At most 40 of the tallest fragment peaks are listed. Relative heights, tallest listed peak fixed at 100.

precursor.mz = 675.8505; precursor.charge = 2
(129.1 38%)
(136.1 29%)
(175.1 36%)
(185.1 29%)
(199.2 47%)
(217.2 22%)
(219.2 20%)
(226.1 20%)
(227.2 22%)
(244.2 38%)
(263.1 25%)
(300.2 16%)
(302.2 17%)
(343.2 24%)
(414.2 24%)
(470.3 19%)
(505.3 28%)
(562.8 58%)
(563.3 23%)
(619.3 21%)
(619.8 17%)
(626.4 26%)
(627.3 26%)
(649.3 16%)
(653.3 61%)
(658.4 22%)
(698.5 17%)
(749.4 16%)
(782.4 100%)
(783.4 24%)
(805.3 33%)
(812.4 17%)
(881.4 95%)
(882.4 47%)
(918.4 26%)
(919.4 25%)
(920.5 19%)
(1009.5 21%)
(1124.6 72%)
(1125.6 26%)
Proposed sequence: LLDKVEGEYER, probability 0.99
Modified residues: none; Calculated mass: 1349.6827 Da; Bonds covered: 7 of 10; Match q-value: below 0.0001; Protein: Pyruvate flavodoxin/ferredoxin oxidoreductase domain protein (Nmar_0413, A9A5B0); Location: 439-449; Order not fixed by the main ion series: G7-E10
Interpreted peaks:
| m/z | ion |
|---|---|
| 175.1 | y1 +R |
| 653.3 | y5 |
| 782.4 | y6 +E |
| 881.4 | y7 +V |
| 1009.5 | y8 +K |
| 505.3 | y8(2+) |
| 1124.6 | y9 +D |
| 562.8 | y9(2+) |
| 619.3 | y10(2+) +L |
| 227.2 | b2 +LL |
| 470.3 | b4 +DK |
| 698.5 | b6 +VE |
| 199.2 | a2 |
| 136.1 | immonium Y |
| 783.4 | y6+i |
| 882.4 | y7+i |
| 1125.6 | y9+i |

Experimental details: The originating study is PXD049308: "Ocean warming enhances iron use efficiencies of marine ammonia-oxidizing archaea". The sample was prepared from Nitrosopumilus maritimus SCM1. Sample conditions: strain: SCM1; material: whole cells; medium: trace metal clean medium with 1 mM ammonia. Proteolysis: trypsin. Spectra were acquired on Orbitrap Fusion. Expect fragment mass errors of up to 0.5 m/z.